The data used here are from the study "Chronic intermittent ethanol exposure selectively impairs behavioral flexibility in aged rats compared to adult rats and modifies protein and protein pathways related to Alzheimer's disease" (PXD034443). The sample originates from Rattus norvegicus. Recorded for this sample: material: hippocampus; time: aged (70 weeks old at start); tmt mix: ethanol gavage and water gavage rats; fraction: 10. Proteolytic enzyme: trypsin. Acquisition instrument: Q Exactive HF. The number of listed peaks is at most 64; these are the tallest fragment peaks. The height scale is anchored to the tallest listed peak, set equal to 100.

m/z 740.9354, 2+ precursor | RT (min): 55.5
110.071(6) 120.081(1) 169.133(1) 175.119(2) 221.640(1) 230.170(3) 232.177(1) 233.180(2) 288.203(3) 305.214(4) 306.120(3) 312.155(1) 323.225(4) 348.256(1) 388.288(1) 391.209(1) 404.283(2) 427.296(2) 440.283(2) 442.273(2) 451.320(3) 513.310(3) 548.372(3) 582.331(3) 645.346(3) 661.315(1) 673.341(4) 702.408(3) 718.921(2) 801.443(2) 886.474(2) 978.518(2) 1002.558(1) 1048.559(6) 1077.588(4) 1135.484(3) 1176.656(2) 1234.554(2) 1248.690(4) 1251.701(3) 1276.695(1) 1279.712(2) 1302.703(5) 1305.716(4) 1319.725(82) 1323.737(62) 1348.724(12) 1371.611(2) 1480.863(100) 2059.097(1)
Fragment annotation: y1 +K[+304.2071] (451.320), y5 (978.518), y6 +V (1077.588), b1 +[+304.2071]-V (404.283), b4 +VFE[+21.9819] (801.443), p (1480.863), imm. F (120.081), whole tag (305.214)
Likeliest peptide: [+304.2071]-VVFEQTK[+304.2071] plus a sodium ion in place of a proton (+21.982 Da), site not determined [low, 40%] / other [low, 60%]